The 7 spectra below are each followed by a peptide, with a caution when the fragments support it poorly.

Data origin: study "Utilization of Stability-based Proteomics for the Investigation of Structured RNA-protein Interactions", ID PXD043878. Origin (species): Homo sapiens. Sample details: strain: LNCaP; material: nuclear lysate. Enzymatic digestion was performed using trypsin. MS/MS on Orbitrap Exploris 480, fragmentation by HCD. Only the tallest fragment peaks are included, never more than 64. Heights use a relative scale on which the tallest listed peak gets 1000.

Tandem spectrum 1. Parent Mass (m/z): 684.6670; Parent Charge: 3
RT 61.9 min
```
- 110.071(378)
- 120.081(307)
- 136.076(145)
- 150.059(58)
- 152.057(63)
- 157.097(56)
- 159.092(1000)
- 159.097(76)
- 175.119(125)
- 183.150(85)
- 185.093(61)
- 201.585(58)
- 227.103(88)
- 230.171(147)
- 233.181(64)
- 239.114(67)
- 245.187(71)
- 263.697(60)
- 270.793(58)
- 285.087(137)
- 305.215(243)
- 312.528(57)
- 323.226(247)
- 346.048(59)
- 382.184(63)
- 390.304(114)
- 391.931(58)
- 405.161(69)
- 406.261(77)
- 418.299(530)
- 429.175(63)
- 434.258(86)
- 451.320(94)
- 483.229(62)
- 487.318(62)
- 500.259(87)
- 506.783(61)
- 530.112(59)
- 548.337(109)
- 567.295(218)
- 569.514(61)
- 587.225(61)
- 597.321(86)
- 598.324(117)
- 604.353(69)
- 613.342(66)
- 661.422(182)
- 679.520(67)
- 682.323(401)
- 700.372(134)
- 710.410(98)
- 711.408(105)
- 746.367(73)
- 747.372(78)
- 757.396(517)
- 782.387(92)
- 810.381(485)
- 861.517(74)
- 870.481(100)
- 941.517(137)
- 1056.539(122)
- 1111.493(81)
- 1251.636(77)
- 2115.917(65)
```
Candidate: [+304.2071]-IC[+45.9877]DQWDALGSLTHSR
Certainty: 99%
Modified residues: a TMTpro tag on the N-terminus and methylthio (MMTS) blocking on C2 | Bonds covered: 12 of 14 | Source protein: Alpha-actinin-4 (ACTN4, O43707) | Organism: Homo sapiens | Observed mass: 2050.979 Da
Annotated peaks:
```
- 110.071(378) <imm. H>
- 120.081(307) <unassigned>
- 136.076(145) <unassigned>
- 150.059(58) <unassigned>
- 152.057(63) <unassigned>
- 157.097(56) <unassigned>
- 159.092(1000) <imm. W>
- 159.097(76) <unassigned>
- 175.119(125) <y1>
- 183.150(85) <unassigned>
- 185.093(61) <unassigned>
- 201.585(58) <unassigned>
- 227.103(88) <unassigned>
- 230.171(147) <unassigned>
- 233.181(64) <unassigned>
- 239.114(67) <internal TH>
- 245.187(71) <unassigned>
- 263.697(60) <unassigned>
- 270.793(58) <unassigned>
- 285.087(137) <unassigned>
- 305.215(243) <tag ion>
- 312.528(57) <unassigned>
- 323.226(247) <unassigned>
- 346.048(59) <unassigned>
- 382.184(63) <y3-NH3>
- 390.304(114) <a1>
- 391.931(58) <unassigned>
- 405.161(69) <unassigned>
- 406.261(77) <unassigned>
- 418.299(530) <b1>
- 429.175(63) <unassigned>
- 434.258(86) <unassigned>
- 451.320(94) <unassigned>
- 483.229(62) <y4-NH3>
- 487.318(62) <unassigned>
- 500.259(87) <y4>
- 506.783(61) <unassigned>
- 530.112(59) <unassigned>
- 548.337(109) <unassigned>
- 567.295(218) <b2>
- 569.514(61) <unassigned>
- 587.225(61) <unassigned>
- 597.321(86) <unassigned>
- 598.324(117) <unassigned>
- 604.353(69) <unassigned>
- 613.342(66) <y5>
- 661.422(182) <unassigned>
- 679.520(67) <unassigned>
- 682.323(401) <b3>
- 700.372(134) <y6>
- 710.410(98) <unassigned>
- 711.408(105) <unassigned>
- 746.367(73) <unassigned>
- 747.372(78) <unassigned>
- 757.396(517) <y7>
- 782.387(92) <a4>
- 810.381(485) <b4>
- 861.517(74) <unassigned>
- 870.481(100) <y8>
- 941.517(137) <y9>
- 1056.539(122) <y10>
- 1111.493(81) <b6>
- 1251.636(77) <unassigned>
- 2115.917(65) <unassigned>
```

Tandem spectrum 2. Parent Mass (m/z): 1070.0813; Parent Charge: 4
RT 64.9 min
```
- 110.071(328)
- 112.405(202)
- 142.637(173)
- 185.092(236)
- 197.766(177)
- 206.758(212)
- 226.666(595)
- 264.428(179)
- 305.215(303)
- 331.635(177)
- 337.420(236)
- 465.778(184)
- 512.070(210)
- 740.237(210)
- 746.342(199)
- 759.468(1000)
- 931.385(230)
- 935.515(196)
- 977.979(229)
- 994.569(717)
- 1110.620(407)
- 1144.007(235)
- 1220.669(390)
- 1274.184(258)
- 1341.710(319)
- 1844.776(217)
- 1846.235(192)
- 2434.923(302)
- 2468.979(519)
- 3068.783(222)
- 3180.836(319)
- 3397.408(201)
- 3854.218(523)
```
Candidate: [+42.0106]-AAAAK[+304.2071]PNNLSLVVHGPGDLRLENYPIPEPGPNEVLLR
Certainty: 60%
Observed mass: 4276.296 Da
Annotated peaks:
```
- 110.071(328) <imm. H>
- 112.405(202) <unassigned>
- 142.637(173) <unassigned>
- 185.092(236) <b2>
- 197.766(177) <unassigned>
- 206.758(212) <unassigned>
- 226.666(595) <unassigned>
- 264.428(179) <unassigned>
- 305.215(303) <tag ion>
- 331.635(177) <unassigned>
- 337.420(236) <unassigned>
- 465.778(184) <unassigned>
- 512.070(210) <unassigned>
- 740.237(210) <unassigned>
- 746.342(199) <unassigned>
- 759.468(1000) <b5>
- 931.385(230) <unassigned>
- 935.515(196) <unassigned>
- 977.979(229) <unassigned>
- 994.569(717) <y9>
- 1110.620(407) <unassigned>
- 1144.007(235) <unassigned>
- 1220.669(390) <y11>
- 1274.184(258) <unassigned>
- 1341.710(319) <y24²⁺>
- 1844.776(217) <unassigned>
- 1846.235(192) <unassigned>
- 2434.923(302) <unassigned>
- 2468.979(519) <unassigned>
- 3068.783(222) <unassigned>
- 3180.836(319) <unassigned>
- 3397.408(201) <unassigned>
- 3854.218(523) <unassigned>
```

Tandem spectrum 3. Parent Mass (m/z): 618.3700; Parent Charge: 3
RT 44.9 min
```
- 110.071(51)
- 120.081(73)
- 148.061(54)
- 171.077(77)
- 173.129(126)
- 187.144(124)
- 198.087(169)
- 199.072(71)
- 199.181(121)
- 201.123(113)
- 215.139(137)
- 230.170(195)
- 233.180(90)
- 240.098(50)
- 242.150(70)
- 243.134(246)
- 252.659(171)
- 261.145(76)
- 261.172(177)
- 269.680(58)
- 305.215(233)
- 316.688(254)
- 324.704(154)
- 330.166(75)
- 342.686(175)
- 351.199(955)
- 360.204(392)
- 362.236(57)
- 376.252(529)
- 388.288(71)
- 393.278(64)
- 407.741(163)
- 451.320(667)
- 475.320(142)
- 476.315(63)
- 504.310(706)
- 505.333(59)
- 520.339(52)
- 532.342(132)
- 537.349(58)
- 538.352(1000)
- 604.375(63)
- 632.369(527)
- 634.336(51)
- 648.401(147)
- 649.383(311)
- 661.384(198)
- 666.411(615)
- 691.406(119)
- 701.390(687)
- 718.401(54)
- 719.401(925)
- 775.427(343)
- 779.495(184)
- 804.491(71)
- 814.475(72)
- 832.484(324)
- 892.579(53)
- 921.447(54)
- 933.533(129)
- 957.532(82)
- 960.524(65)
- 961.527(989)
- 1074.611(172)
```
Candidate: [+304.2071]-AQQSLELIQSK[+304.2071]
Certainty: 99%
Modified residues: a TMTpro tag on the N-terminus and a TMTpro tag on K11 | Bonds covered: 10 of 10 | Source protein: Kinectin (KTN1, Q86UP2) | Organism: Homo sapiens | Observed mass: 1852.088 Da
Annotated peaks:
```
- 110.071(51) <unassigned>
- 120.081(73) <unassigned>
- 148.061(54) <unassigned>
- 171.077(77) <unassigned>
- 173.129(126) <internal SL-CO>
- 187.144(124) <unassigned>
- 198.087(169) <unassigned>
- 199.072(71) <unassigned>
- 199.181(121) <unassigned>
- 201.123(113) <internal SL>
- 215.139(137) <internal LE-CO>
- 230.170(195) <unassigned>
- 233.180(90) <unassigned>
- 240.098(50) <unassigned>
- 242.150(70) <internal IQ>
- 243.134(246) <internal LE>
- 252.659(171) <unassigned>
- 261.145(76) <unassigned>
- 261.172(177) <unassigned>
- 269.680(58) <y2²⁺>
- 305.215(233) <tag ion>
- 316.688(254) <unassigned>
- 324.704(154) <y3-H2O²⁺>
- 330.166(75) <internal SLE>
- 342.686(175) <unassigned>
- 351.199(955) <unassigned>
- 360.204(392) <unassigned>
- 362.236(57) <unassigned>
- 376.252(529) <b1>
- 388.288(71) <unassigned>
- 393.278(64) <unassigned>
- 407.741(163) <unassigned>
- 451.320(667) <y1>
- 475.320(142) <unassigned>
- 476.315(63) <a2>
- 504.310(706) <b2>
- 505.333(59) <unassigned>
- 520.339(52) <y2-H2O>
- 532.342(132) <unassigned>
- 537.349(58) <unassigned>
- 538.352(1000) <y2>
- 604.375(63) <a3>
- 632.369(527) <b3>
- 634.336(51) <unassigned>
- 648.401(147) <y3-H2O>
- 649.383(311) <y3-NH3>
- 661.384(198) <unassigned>
- 666.411(615) <y3>
- 691.406(119) <a4>
- 701.390(687) <b4-H2O>
- 718.401(54) <unassigned>
- 719.401(925) <b4>
- 775.427(343) <unassigned>
- 779.495(184) <y4>
- 804.491(71) <a5>
- 814.475(72) <b5-H2O>
- 832.484(324) <b5>
- 892.579(53) <y5>
- 921.447(54) <unassigned>
- 933.533(129) <a6>
- 957.532(82) <unassigned>
- 960.524(65) <unassigned>
- 961.527(989) <b6>
- 1074.611(172) <b7>
```

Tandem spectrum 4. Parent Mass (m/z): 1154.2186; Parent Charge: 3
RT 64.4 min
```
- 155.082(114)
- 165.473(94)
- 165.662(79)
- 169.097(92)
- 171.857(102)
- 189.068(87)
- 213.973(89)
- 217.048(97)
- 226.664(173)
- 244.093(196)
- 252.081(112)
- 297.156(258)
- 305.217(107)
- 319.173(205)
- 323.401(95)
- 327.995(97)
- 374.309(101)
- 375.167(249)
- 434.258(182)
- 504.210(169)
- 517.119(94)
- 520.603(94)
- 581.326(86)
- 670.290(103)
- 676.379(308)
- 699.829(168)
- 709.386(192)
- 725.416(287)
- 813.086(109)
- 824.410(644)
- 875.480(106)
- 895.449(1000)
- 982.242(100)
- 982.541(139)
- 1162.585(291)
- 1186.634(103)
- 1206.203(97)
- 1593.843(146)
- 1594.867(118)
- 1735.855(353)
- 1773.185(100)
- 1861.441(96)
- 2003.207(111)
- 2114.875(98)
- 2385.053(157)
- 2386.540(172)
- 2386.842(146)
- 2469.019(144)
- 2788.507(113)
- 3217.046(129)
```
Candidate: [+304.2071]-EFQDAPYNEVTGAPAQFEGTEQAPFLGSR
Certainty: 90%
Modified residues: a TMTpro tag on the N-terminus | Bonds covered: 9 of 28 | Source protein: Death-inducer obliterator 1 (DIDO1, Q9BTC0) | Organism: Homo sapiens | Observed mass: 3459.634 Da
Annotated peaks:
```
- 155.082(114) <unassigned>
- 165.473(94) <unassigned>
- 165.662(79) <unassigned>
- 169.097(92) <unassigned>
- 171.857(102) <unassigned>
- 189.068(87) <unassigned>
- 213.973(89) <unassigned>
- 217.048(97) <unassigned>
- 226.664(173) <unassigned>
- 244.093(196) <unassigned>
- 252.081(112) <unassigned>
- 297.156(258) <internal PAQ>
- 305.217(107) <tag ion>
- 319.173(205) <y3>
- 323.401(95) <unassigned>
- 327.995(97) <unassigned>
- 374.309(101) <unassigned>
- 375.167(249) <internal PYN>
- 434.258(182) <b1>
- 504.210(169) <internal PYNE>
- 517.119(94) <unassigned>
- 520.603(94) <unassigned>
- 581.326(86) <b2>
- 670.290(103) <unassigned>
- 676.379(308) <y6>
- 699.829(168) <unassigned>
- 709.386(192) <b3>
- 725.416(287) <unassigned>
- 813.086(109) <unassigned>
- 824.410(644) <b4>
- 875.480(106) <y8>
- 895.449(1000) <b5>
- 982.242(100) <unassigned>
- 982.541(139) <unassigned>
- 1162.585(291) <y11>
- 1186.634(103) <unassigned>
- 1206.203(97) <unassigned>
- 1593.843(146) <unassigned>
- 1594.867(118) <unassigned>
- 1735.855(353) <unassigned>
- 1773.185(100) <unassigned>
- 1861.441(96) <unassigned>
- 2003.207(111) <unassigned>
- 2114.875(98) <unassigned>
- 2385.053(157) <unassigned>
- 2386.540(172) <unassigned>
- 2386.842(146) <unassigned>
- 2469.019(144) <unassigned>
- 2788.507(113) <unassigned>
- 3217.046(129) <unassigned>
```

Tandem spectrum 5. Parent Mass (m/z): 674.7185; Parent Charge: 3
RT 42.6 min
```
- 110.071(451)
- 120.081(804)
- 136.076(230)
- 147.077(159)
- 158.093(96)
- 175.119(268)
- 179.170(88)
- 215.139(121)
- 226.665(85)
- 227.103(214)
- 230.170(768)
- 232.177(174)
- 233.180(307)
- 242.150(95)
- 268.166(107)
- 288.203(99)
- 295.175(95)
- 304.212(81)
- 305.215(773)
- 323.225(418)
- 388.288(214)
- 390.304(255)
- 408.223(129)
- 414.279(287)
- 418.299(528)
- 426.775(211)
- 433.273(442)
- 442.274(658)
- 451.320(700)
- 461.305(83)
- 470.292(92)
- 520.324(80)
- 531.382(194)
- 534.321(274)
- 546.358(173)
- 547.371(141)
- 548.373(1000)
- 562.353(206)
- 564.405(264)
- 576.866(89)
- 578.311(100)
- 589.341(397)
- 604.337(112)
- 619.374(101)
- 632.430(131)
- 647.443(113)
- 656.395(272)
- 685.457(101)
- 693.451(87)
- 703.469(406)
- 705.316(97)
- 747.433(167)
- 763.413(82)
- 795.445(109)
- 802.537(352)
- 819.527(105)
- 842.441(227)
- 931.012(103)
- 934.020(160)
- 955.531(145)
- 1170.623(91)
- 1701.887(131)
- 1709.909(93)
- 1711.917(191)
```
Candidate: [+304.2071]-K[+304.2071]DSQIC[+45.9877]ELK[+304.2071]
Certainty: 90%
Modified residues: a TMTpro tag on the N-terminus, a TMTpro tag on K1, methylthio (MMTS) blocking on C6 and a TMTpro tag on K9 | Bonds covered: 7 of 8 | Source protein: Mesencephalic astrocyte-derived neurotrophic factor (MANF, P55145) | Organism: Homo sapiens | Observed mass: 2021.134 Da
Annotated peaks:
```
- 110.071(451) <unassigned>
- 120.081(804) <unassigned>
- 136.076(230) <unassigned>
- 147.077(159) <unassigned>
- 158.093(96) <unassigned>
- 175.119(268) <unassigned>
- 179.170(88) <unassigned>
- 215.139(121) <unassigned>
- 226.665(85) <unassigned>
- 227.103(214) <unassigned>
- 230.170(768) <unassigned>
- 232.177(174) <unassigned>
- 233.180(307) <unassigned>
- 242.150(95) <unassigned>
- 268.166(107) <unassigned>
- 288.203(99) <unassigned>
- 295.175(95) <unassigned>
- 304.212(81) <unassigned>
- 305.215(773) <tag ion>
- 323.225(418) <unassigned>
- 388.288(214) <unassigned>
- 390.304(255) <unassigned>
- 408.223(129) <unassigned>
- 414.279(287) <unassigned>
- 418.299(528) <unassigned>
- 426.775(211) <b2²⁺>
- 433.273(442) <unassigned>
- 442.274(658) <unassigned>
- 451.320(700) <y1>
- 461.305(83) <unassigned>
- 470.292(92) <b3²⁺>
- 520.324(80) <unassigned>
- 531.382(194) <unassigned>
- 534.321(274) <b4²⁺>
- 546.358(173) <unassigned>
- 547.371(141) <unassigned>
- 548.373(1000) <unassigned>
- 562.353(206) <unassigned>
- 564.405(264) <y2>
- 576.866(89) <unassigned>
- 578.311(100) <unassigned>
- 589.341(397) <unassigned>
- 604.337(112) <unassigned>
- 619.374(101) <unassigned>
- 632.430(131) <unassigned>
- 647.443(113) <unassigned>
- 656.395(272) <unassigned>
- 685.457(101) <unassigned>
- 693.451(87) <y3>
- 703.469(406) <unassigned>
- 705.316(97) <unassigned>
- 747.433(167) <unassigned>
- 763.413(82) <unassigned>
- 795.445(109) <unassigned>
- 802.537(352) <unassigned>
- 819.527(105) <unassigned>
- 842.441(227) <y4>
- 931.012(103) <unassigned>
- 934.020(160) <unassigned>
- 955.531(145) <y5>
- 1170.623(91) <y7>
- 1701.887(131) <unassigned>
- 1709.909(93) <unassigned>
- 1711.917(191) <unassigned>
```

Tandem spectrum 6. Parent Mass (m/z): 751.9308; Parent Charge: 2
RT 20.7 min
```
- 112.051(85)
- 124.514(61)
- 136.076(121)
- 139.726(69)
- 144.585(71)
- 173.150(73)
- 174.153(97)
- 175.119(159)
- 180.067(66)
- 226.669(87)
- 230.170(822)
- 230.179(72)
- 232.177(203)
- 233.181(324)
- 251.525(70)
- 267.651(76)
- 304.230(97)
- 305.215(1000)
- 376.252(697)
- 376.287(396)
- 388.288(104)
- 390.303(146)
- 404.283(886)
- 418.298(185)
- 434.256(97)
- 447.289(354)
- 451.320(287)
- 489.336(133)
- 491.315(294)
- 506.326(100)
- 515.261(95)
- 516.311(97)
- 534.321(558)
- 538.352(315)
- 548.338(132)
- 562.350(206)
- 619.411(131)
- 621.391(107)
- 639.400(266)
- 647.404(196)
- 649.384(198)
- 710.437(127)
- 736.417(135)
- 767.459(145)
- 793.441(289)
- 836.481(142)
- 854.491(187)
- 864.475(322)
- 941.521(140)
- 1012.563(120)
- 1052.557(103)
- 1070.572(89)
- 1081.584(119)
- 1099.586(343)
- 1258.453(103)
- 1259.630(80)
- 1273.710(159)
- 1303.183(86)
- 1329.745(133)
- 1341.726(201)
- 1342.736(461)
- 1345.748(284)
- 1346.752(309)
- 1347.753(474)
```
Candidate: [+304.2071]-VSASSGATSK[+304.2071]
Certainty: 99%
Modified residues: a TMTpro tag on the N-terminus and a TMTpro tag on K10 | Bonds covered: 9 of 9 | Source protein: Isoform 5 of Calpastatin (CAST, P20810-5) | Organism: Homo sapiens | Observed mass: 1501.847 Da
Annotated peaks:
```
- 112.051(85) <unassigned>
- 124.514(61) <unassigned>
- 136.076(121) <unassigned>
- 139.726(69) <unassigned>
- 144.585(71) <unassigned>
- 173.150(73) <unassigned>
- 174.153(97) <unassigned>
- 175.119(159) <unassigned>
- 180.067(66) <unassigned>
- 226.669(87) <unassigned>
- 230.170(822) <unassigned>
- 230.179(72) <unassigned>
- 232.177(203) <unassigned>
- 233.181(324) <unassigned>
- 251.525(70) <unassigned>
- 267.651(76) <unassigned>
- 304.230(97) <unassigned>
- 305.215(1000) <tag ion>
- 376.252(697) <unassigned>
- 376.287(396) <a1>
- 388.288(104) <unassigned>
- 390.303(146) <unassigned>
- 404.283(886) <b1>
- 418.298(185) <unassigned>
- 434.256(97) <unassigned>
- 447.289(354) <unassigned>
- 451.320(287) <y1>
- 489.336(133) <unassigned>
- 491.315(294) <b2>
- 506.326(100) <unassigned>
- 515.261(95) <unassigned>
- 516.311(97) <unassigned>
- 534.321(558) <unassigned>
- 538.352(315) <y2>
- 548.338(132) <unassigned>
- 562.350(206) <b3>
- 619.411(131) <unassigned>
- 621.391(107) <y3-H2O>
- 639.400(266) <y3>
- 647.404(196) <unassigned>
- 649.384(198) <b4>
- 710.437(127) <y4>
- 736.417(135) <b5>
- 767.459(145) <y5>
- 793.441(289) <b6>
- 836.481(142) <y6-H2O>
- 854.491(187) <y6>
- 864.475(322) <b7>
- 941.521(140) <y7>
- 1012.563(120) <y8>
- 1052.557(103) <b9>
- 1070.572(89) <unassigned>
- 1081.584(119) <y9-H2O>
- 1099.586(343) <y9>
- 1258.453(103) <unassigned>
- 1259.630(80) <unassigned>
- 1273.710(159) <unassigned>
- 1303.183(86) <unassigned>
- 1329.745(133) <unassigned>
- 1341.726(201) <unassigned>
- 1342.736(461) <unassigned>
- 1345.748(284) <unassigned>
- 1346.752(309) <unassigned>
- 1347.753(474) <unassigned>
```

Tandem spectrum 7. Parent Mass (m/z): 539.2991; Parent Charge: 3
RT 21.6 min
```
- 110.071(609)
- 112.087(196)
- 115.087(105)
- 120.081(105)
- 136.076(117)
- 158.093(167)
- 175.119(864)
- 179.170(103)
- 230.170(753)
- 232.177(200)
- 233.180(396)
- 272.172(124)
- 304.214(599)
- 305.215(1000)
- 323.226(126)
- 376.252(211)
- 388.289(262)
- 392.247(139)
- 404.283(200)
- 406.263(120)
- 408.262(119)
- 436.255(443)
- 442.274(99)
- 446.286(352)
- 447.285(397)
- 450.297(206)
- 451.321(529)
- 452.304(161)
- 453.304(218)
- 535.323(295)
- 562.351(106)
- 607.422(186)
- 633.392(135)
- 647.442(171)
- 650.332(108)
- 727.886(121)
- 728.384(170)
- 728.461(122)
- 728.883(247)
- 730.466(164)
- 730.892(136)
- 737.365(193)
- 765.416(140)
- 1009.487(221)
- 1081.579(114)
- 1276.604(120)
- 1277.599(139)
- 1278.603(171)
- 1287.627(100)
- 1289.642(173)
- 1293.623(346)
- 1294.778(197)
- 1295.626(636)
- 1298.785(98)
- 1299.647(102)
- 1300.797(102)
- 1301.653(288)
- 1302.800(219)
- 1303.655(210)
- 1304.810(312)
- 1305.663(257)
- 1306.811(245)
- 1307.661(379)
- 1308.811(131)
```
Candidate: [+304.2071]-M[+15.9949]LAEEDK[+304.2071]R
Certainty: 45%
Close rivals: [+304.2071]-TEDMVEK[+304.2071]R (10%)
Observed mass: 1614.875 Da
Annotated peaks, assuming the first:
```
- 110.071(609) <unassigned>
- 112.087(196) <imm. R-NH3>
- 115.087(105) <unassigned>
- 120.081(105) <unassigned>
- 136.076(117) <unassigned>
- 158.093(167) <y1-NH3>
- 175.119(864) <y1>
- 179.170(103) <unassigned>
- 230.170(753) <unassigned>
- 232.177(200) <unassigned>
- 233.180(396) <unassigned>
- 272.172(124) <unassigned>
- 304.214(599) <y2²⁺>
- 305.215(1000) <tag ion>
- 323.226(126) <unassigned>
- 376.252(211) <unassigned>
- 388.289(262) <unassigned>
- 392.247(139) <unassigned>
- 404.283(200) <unassigned>
- 406.263(120) <unassigned>
- 408.262(119) <unassigned>
- 436.255(443) <unassigned>
- 442.274(99) <unassigned>
- 446.286(352) <unassigned>
- 447.285(397) <unassigned>
- 450.297(206) <unassigned>
- 451.321(529) <unassigned>
- 452.304(161) <unassigned>
- 453.304(218) <unassigned>
- 535.323(295) <unassigned>
- 562.351(106) <unassigned>
- 607.422(186) <y2>
- 633.392(135) <unassigned>
- 647.442(171) <unassigned>
- 650.332(108) <unassigned>
- 727.886(121) <unassigned>
- 728.384(170) <unassigned>
- 728.461(122) <unassigned>
- 728.883(247) <unassigned>
- 730.466(164) <unassigned>
- 730.892(136) <unassigned>
- 737.365(193) <unassigned>
- 765.416(140) <b4>
- 1009.487(221) <b6>
- 1081.579(114) <unassigned>
- 1276.604(120) <unassigned>
- 1277.599(139) <unassigned>
- 1278.603(171) <unassigned>
- 1287.627(100) <unassigned>
- 1289.642(173) <unassigned>
- 1293.623(346) <unassigned>
- 1294.778(197) <unassigned>
- 1295.626(636) <unassigned>
- 1298.785(98) <unassigned>
- 1299.647(102) <unassigned>
- 1300.797(102) <unassigned>
- 1301.653(288) <unassigned>
- 1302.800(219) <unassigned>
- 1303.655(210) <unassigned>
- 1304.810(312) <unassigned>
- 1305.663(257) <unassigned>
- 1306.811(245) <unassigned>
- 1307.661(379) <unassigned>
- 1308.811(131) <unassigned>
```